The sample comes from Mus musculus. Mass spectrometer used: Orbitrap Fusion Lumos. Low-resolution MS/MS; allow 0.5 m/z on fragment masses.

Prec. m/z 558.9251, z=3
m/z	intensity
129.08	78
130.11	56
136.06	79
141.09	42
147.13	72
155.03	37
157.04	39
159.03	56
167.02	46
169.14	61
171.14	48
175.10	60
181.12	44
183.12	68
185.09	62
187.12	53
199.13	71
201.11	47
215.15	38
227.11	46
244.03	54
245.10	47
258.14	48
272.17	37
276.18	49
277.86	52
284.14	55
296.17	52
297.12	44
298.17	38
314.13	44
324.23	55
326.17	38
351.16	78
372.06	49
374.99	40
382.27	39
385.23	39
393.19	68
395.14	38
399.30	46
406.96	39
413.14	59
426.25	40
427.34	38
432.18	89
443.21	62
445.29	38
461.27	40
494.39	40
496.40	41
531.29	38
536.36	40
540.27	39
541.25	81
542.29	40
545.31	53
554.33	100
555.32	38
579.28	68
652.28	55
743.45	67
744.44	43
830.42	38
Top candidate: DASPPEPAS(+79.97)PTIGLDK
Certainty: 50%
Other contenders: DAS(+79.97)PPEPASPTIGLDK (50%)
The site of the modification is ambiguous.
Protein: Sterile alpha motif domain-containing protein 14 (Samd14, Q8K070); Taxon: Mus musculus
Explained peaks for the first candidate: 147.13 = y1, 432.18 = y4, 545.31 = y5, 743.45 = y7, 187.12 = b2, 129.08 = y1-H2O, 159.03 = a2